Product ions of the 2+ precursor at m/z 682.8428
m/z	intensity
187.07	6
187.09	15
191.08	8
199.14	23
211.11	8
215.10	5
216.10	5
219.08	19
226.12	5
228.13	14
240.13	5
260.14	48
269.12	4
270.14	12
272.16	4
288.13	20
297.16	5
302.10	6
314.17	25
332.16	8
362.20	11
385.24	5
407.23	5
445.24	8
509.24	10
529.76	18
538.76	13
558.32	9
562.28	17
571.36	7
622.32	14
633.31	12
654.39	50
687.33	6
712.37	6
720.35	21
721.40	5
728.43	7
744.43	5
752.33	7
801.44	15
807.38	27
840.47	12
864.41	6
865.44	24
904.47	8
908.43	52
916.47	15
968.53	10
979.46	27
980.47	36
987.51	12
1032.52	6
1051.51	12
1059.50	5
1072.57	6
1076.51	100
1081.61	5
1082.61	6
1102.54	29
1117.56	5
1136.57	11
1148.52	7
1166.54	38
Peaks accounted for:
  362.20 y3 +SQK
  509.24 y4 +M(ox)
  622.32 y5 +L
  721.40 y6 +V
  865.44 y8 +GS
  980.47 y9 +D
  1051.51 y10 +A
  1166.54 y11 +D
  199.14 b2 +VV
  314.17 b3 +D
  445.24 y4-CH4SO
  558.32 y5-CH4SO
  744.43 y7-CH4SO
  801.44 y8-CH4SO
  916.47 y9-CH4SO
  987.51 y10-CH4SO
  1102.54 y11-CH4SO
  1148.52 y11-H2O
  302.10 internal-DAD
Best candidate: VVDADGSVLM(ox)SQK (confidence 99%)
PTMs: oxidation on M10
Cleavages seen: 8 of 12
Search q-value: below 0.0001
Protein: Isocitrate dehydrogenase [NADP] (icd, Q8KFH5)
Species: Chlorobaculum tepidum
Order taken from the database: G6-S7, S11-K13
Probable co-eluting peptide: TWPATSSAGMAQR (2+, m/z 682.32): b2 288.13, y5 562.28, y6 633.31, y7 720.35, y8 807.38, y9 908.43, y10 979.46, y11 1076.51

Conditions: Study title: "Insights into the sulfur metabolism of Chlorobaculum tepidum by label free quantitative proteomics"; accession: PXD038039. Organism(s): Chlorobaculum tepidum TLS. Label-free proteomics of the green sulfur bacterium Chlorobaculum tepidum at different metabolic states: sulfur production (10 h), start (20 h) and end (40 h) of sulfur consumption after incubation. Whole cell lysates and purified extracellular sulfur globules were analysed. Experimental condition: material: whole cell lysate; time: 40 hours post incubation. Enzyme: trypsin. Which fragmentation method? HCD.